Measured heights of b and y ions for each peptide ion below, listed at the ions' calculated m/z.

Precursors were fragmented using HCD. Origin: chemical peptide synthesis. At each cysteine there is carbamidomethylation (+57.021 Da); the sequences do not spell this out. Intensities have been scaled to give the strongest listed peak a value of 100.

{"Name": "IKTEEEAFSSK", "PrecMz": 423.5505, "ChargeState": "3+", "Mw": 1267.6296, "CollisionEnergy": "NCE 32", "masses": [147.113, 161.092, 234.145, 234.626, 236.642, 242.186, 270.145, 301.163, 321.177, 343.234, 365.685, 401.203, 468.245, 539.282, 578.280, 601.319, 668.325, 730.362, 797.368, 801.399, 926.410, 1027.458], "heights": [40, 1, 60, 11, 1, 10, 2, 2, 100, 3, 3, 1, 73, 52, 18, 8, 14, 9, 7, 4, 5, 7], "label": ["y1", "y3++", "y2", "y4++", "b4++", "b2", "y5++", "b5++", "y3", "b3", "b6++", "b7++", "y4", "y5", "y10++", "b5", "y6", "b6", "y7", "b7", "y8", "y9"]}

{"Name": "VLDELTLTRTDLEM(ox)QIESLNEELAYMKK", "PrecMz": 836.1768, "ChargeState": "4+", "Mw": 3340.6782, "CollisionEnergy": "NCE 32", "masses": [147.113, 213.160, 275.208, 328.187, 406.248, 457.229, 563.284, 569.312, 570.313, 619.826, 629.338, 640.349, 663.342, 727.863, 753.433, 784.405, 882.475, 921.952, 924.798, 962.493, 986.474, 1005.507, 1011.518, 1041.594, 1043.849, 1125.561, 1238.645, 1325.677, 1454.720], "heights": [34, 100, 30, 37, 22, 28, 18, 33, 10, 14, 17, 30, 16, 16, 25, 26, 24, 14, 30, 30, 16, 19, 34, 15, 46, 57, 19, 50, 71], "label": ["y1", "b2", "y2", "b3", "y3", "b4", "y9++", "y4", "b5", "y10++", "b11++", "y5", "y11++", "y12++", "y6", "y13++", "y7", "y15++", "y23+++", "y24+++", "y16++", "y25+++", "y8", "b9", "y26+++", "y9", "y10", "y11", "y12"]}

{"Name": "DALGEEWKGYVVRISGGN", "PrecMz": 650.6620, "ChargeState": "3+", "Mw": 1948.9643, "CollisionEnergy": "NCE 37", "masses": [133.061, 187.071, 190.082, 247.104, 300.155, 334.136, 357.177, 447.220, 486.219, 575.322, 603.321, 615.262, 668.362, 702.389, 732.883, 752.383, 797.405, 801.458, 825.915, 882.457, 964.521, 986.458, 1021.543, 1149.637], "heights": [32, 100, 6, 4, 20, 5, 7, 4, 3, 20, 21, 6, 6, 31, 3, 2, 4, 28, 18, 7, 16, 3, 87, 22], "label": ["y1", "b2", "y2", "y3", "b3", "y4", "b4", "y5", "b5", "y11++", "y6", "b6", "y12++", "y7", "y13++", "b13++", "y14++", "y8", "y15++", "y16++", "y9", "b9", "y10", "y11"]}

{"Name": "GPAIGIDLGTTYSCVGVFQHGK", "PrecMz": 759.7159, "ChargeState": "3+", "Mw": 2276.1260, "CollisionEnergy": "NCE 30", "masses": [147.113, 155.081, 204.134, 226.119, 339.203, 341.193, 396.224, 469.252, 509.308, 516.258, 559.774, 616.320, 624.335, 641.306, 691.830, 715.389, 737.419, 742.354, 770.864, 772.410, 827.406, 871.478, 884.920, 941.462, 969.973, 996.536, 1026.515, 1031.509, 1062.033, 1118.541, 1281.604, 1382.652, 1483.700, 1540.721], "heights": [12, 46, 13, 100, 22, 26, 12, 15, 14, 6, 8, 38, 10, 5, 8, 10, 6, 12, 35, 78, 28, 26, 27, 18, 77, 11, 29, 30, 12, 42, 25, 14, 9, 16], "label": ["y1", "b2", "y2", "b3", "b4", "y3", "b5", "y4", "b6", "y9++", "y10++", "y5", "b7", "y11++", "y12++", "y6", "b8", "y13++", "y14++", "y7", "y15++", "y8", "y16++", "y17++", "y18++", "b11", "y19++", "y9", "y20++", "y10", "y11", "y12", "y13", "y14"]}

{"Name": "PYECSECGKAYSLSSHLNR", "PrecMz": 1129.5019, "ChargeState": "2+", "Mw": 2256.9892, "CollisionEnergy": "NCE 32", "masses": [175.119, 261.123, 289.162, 390.166, 539.305, 713.369, 913.485, 934.923, 999.444, 1076.548, 1080.975, 1111.418, 1147.585, 1182.455, 1332.702, 1492.733, 1545.635], "heights": [23, 15, 21, 42, 20, 40, 62, 42, 54, 56, 30, 47, 100, 20, 48, 43, 27], "label": ["y1", "b2", "y2", "b3", "y4", "y6", "y8", "y16++", "y17++", "y9", "y18++", "b9", "y10", "b10", "y12", "y13", "b13"]}

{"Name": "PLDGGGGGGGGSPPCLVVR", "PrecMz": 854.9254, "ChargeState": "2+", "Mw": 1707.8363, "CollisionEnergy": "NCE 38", "masses": [175.119, 211.144, 274.187, 326.171, 373.256, 383.193, 486.340, 646.370, 743.423, 806.399, 840.476, 869.375, 927.508, 984.530, 1041.551, 1098.572, 1155.594, 1212.615, 1269.637, 1326.658, 1383.680, 1498.707, 1611.791], "heights": [28, 20, 13, 34, 13, 8, 10, 6, 24, 1, 100, 4, 18, 17, 23, 29, 26, 24, 23, 16, 33, 27, 3], "label": ["y1", "b2", "y2", "b3", "y3", "b4", "y4", "y5", "y6", "y18++", "y7", "b12", "y8", "y9", "y10", "y11", "y12", "y13", "y14", "y15", "y16", "y17", "y18"]}

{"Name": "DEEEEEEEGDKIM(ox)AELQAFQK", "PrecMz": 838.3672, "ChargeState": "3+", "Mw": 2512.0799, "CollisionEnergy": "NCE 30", "masses": [147.113, 245.077, 275.171, 374.119, 422.240, 493.277, 503.162, 541.271, 621.336, 632.205, 661.860, 719.374, 734.420, 747.885, 761.247, 812.406, 863.462, 876.927, 890.290, 934.499, 941.449, 1005.970, 1070.491, 1081.535, 1135.012, 1194.619], "heights": [10, 100, 18, 45, 26, 26, 23, 2, 16, 9, 11, 4, 22, 37, 3, 24, 14, 28, 2, 31, 36, 30, 29, 23, 15, 8], "label": ["y1", "b2", "y2", "b3", "y3", "y4", "b4", "y9++", "y5", "b5", "y11++", "y12++", "y6", "y13++", "b6", "y14++", "y7", "y15++", "b7", "y8", "y16++", "y17++", "y18++", "y9", "y19++", "y10"]}

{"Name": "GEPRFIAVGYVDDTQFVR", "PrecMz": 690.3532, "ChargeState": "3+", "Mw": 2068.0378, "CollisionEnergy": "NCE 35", "masses": [175.119, 187.071, 274.187, 386.211, 421.256, 464.256, 490.246, 549.314, 650.362, 700.378, 765.389, 771.415, 870.483, 880.416, 927.505, 941.994, 979.484, 1090.568, 1142.548, 1199.569], "heights": [68, 7, 9, 5, 16, 2, 5, 16, 47, 10, 35, 35, 20, 100, 63, 4, 36, 27, 4, 15], "label": ["y1", "b2", "y2", "b7++", "y3", "b9++", "y8++", "y4", "y5", "b6", "y6", "b7", "b8", "y7", "b9", "y16++", "y8", "b10", "y9", "y10"]}

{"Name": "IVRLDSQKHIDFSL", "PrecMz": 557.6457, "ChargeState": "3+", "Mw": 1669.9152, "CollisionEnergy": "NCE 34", "masses": [110.071, 132.102, 213.160, 219.134, 299.190, 342.706, 369.261, 406.735, 430.237, 470.782, 482.345, 494.267, 537.783, 539.312, 595.854, 597.372, 653.367, 684.404, 726.902, 731.372, 770.418, 779.423, 812.462, 940.557, 1077.616], "heights": [34, 100, 6, 66, 2, 1, 9, 2, 3, 2, 3, 3, 1, 26, 37, 43, 97, 8, 42, 2, 52, 9, 23, 25, 3], "label": ["imm H", "y1", "b2", "y2", "b5++", "b6++", "b3", "b7++", "y7++", "b8++", "b4", "y8++", "y9++", "b9++", "b10++", "b5", "b11++", "b6", "b12++", "y6", "b13++", "y13++", "b7", "b8", "b9"]}

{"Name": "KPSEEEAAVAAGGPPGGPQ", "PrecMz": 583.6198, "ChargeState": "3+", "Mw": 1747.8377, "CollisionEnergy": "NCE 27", "masses": [147.076, 244.129, 301.151, 358.172, 421.698, 455.225, 471.232, 506.751, 542.269, 552.278, 609.299, 666.321, 737.358, 808.395, 842.389, 941.457, 1012.495, 1083.532, 1197.575], "heights": [36, 66, 13, 9, 17, 26, 26, 25, 7, 100, 25, 35, 17, 9, 60, 40, 17, 4, 8], "label": ["y1", "y2", "y3", "y4", "b8++", "y5", "b9++", "b10++", "b11++", "y6", "y7", "y8", "y9", "y10", "b8", "b9", "b10", "b11", "b13"]}

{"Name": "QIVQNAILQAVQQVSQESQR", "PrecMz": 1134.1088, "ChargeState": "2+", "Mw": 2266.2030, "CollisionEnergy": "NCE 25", "masses": [175.119, 242.150, 303.178, 341.218, 390.210, 469.277, 519.252, 583.320, 647.311, 654.357, 734.343, 767.441, 833.411, 880.525, 961.470, 964.003, 1008.584, 1013.537, 1079.621, 1089.528, 1178.689, 1188.597, 1259.634, 1306.748, 1387.692, 1434.806, 1500.776, 1533.875, 1613.861, 1620.907, 1684.898, 1798.941, 1878.008, 1926.999], "heights": [16, 10, 5, 10, 31, 9, 30, 11, 24, 22, 100, 46, 34, 26, 38, 15, 22, 14, 15, 76, 24, 47, 73, 4, 67, 10, 80, 21, 33, 4, 18, 18, 4, 5], "label": ["y1", "b2", "y2", "b3", "y3", "b4", "y4", "b5", "y5", "b6", "y6", "b7", "y7", "b8", "y8", "y17++", "b9", "y18++", "b10", "y9", "b11", "y10", "y11", "b12", "y12", "b13", "y13", "b14", "y14", "b15", "y15", "y16", "b17", "y17"]}

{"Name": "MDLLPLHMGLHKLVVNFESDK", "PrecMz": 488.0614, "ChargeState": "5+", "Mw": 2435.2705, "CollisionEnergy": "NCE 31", "masses": [147.113, 175.090, 247.075, 262.140, 313.145, 349.172, 360.159, 473.243, 478.214, 585.307, 589.824, 625.283, 655.352, 739.326, 743.407, 799.949, 808.927, 838.394, 877.456, 933.998, 937.463, 1050.547], "heights": [39, 2, 48, 28, 12, 100, 32, 3, 47, 10, 3, 31, 16, 10, 3, 3, 3, 6, 9, 2, 10, 3], "label": ["y1", "y3++", "b2", "y2", "y5++", "y3", "b3", "b4", "y4", "y15+++", "y10++", "y5", "y17+++", "y6", "y13++", "b14++", "y14++", "y7", "y15++", "y16++", "y8", "y9"]}

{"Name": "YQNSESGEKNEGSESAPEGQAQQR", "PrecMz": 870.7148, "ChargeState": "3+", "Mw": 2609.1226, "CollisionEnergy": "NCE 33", "masses": [175.119, 292.129, 303.178, 406.172, 431.236, 457.228, 492.746, 502.273, 687.353, 816.396, 858.401, 913.449, 984.486, 994.949, 1071.518, 1102.986, 1160.008, 1266.523, 1287.592, 1344.614, 1473.656], "heights": [5, 21, 3, 4, 4, 37, 2, 7, 21, 9, 3, 100, 11, 5, 14, 2, 4, 4, 2, 4, 3], "label": ["y1", "b2", "y2", "b3", "y3", "y8++", "y9++", "y4", "y6", "y7", "y16++", "y8", "y9", "y19++", "y10", "y21++", "y22++", "b11", "y12", "y13", "y14"]}